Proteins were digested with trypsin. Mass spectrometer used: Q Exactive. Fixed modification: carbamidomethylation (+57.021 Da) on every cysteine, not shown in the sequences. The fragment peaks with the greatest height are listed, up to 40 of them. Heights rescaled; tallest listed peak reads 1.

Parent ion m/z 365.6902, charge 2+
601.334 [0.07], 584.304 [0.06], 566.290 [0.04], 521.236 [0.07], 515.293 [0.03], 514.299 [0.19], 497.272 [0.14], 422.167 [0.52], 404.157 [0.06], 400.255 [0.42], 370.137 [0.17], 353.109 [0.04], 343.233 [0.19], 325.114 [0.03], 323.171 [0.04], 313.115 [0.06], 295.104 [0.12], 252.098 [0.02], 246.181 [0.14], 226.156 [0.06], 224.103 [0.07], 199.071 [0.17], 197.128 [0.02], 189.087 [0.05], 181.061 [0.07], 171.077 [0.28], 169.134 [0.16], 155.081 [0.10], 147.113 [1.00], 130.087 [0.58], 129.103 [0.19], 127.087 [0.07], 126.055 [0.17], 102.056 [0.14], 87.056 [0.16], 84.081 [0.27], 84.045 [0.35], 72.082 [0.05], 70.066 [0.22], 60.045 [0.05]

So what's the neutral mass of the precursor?
Neutral mass: 729.366 Da; formula: (m/z − 1.00728) × 2.

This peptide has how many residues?
Length: 7 residues.

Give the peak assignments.
y1+ +K = 147.113, y2+ +V = 246.181, y3+ +P = 343.233, y4+ +G = 400.255, y5+ +N = 514.299, y6+ +S = 601.334, y1-H2O+ = 129.103, y1-NH3+ = 130.087, y5-NH3+ = 497.272, y6-NH3+ = 584.304, b2-H2O+ = 199.071, b3-H2O+ = 313.115, b4-H2O+ = 370.137, a1+ = 102.056, a2+ = 189.087, int GP-CO = 127.087, int GP = 155.081, int PV-CO = 169.134, int PV = 197.128, imm S = 60.045, imm P = 70.066, imm V = 72.082, imm E-H2O = 84.045, imm K-NH3 = 84.081, imm N = 87.056

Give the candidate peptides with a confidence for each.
{"ESNGPVK": "confident, 99%"}

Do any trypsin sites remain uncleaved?
Missed cleavages: none.